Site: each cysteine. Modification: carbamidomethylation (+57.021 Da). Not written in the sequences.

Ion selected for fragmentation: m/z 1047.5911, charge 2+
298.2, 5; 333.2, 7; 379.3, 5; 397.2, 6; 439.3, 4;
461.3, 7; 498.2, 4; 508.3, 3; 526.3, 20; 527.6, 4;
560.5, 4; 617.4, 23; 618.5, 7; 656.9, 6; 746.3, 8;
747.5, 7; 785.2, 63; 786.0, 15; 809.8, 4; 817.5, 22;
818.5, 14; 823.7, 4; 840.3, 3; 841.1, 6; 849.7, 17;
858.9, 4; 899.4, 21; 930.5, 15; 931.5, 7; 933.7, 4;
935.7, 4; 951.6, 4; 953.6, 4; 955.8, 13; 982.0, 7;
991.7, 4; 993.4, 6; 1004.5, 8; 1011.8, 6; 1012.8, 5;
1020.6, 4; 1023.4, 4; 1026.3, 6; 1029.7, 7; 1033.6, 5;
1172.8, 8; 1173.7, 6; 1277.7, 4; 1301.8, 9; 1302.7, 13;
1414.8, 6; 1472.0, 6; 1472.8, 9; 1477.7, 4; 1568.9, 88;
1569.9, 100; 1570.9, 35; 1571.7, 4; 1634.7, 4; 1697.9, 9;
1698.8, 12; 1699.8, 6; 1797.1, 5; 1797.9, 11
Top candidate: SPIVEPGLEELLAEGVKTGR (confidence 0.99)
Modifications: none
Calculated monoisotopic mass: 2093.1368 Da
Precursor error: +14.7 ppm
Bonds covered: 16 of 19
Labelled peaks: 298.2 = b3, 333.2 = y3, 379.3 = b4-H2O, 397.2 = b4, 461.3 = y4, 498.2 = a5, 508.3 = b5-H2O, 526.3 = b5, 560.5 = y5, 617.4 = y6, 618.5 = y6 isotope, 746.3 = y7, 785.2 = y15²⁺, 817.5 = y8, 818.5 = y8 isotope, 849.7 = y16²⁺, 899.4 = y17²⁺, 930.5 = y9, 931.5 = y9 isotope, 955.8 = y18²⁺, 1004.5 = y19²⁺, 1033.6 = b10-H2O, 1172.8 = y11, 1173.7 = y11 isotope, 1277.7 = b12, 1301.8 = y12, 1414.8 = y13, 1472.0 = y14, 1477.7 = b14, 1568.9 = y15, 1569.9 = y15 isotope, 1697.9 = y16, 1698.8 = y16 isotope, 1797.1 = y17

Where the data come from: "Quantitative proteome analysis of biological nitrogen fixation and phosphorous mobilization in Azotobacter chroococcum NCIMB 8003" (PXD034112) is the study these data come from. Digestion was done with trypsin. Mass spectrometer Orbitrap Fusion, fragmentation CID. Low-resolution MS/MS; allow 0.5 m/z on fragment masses.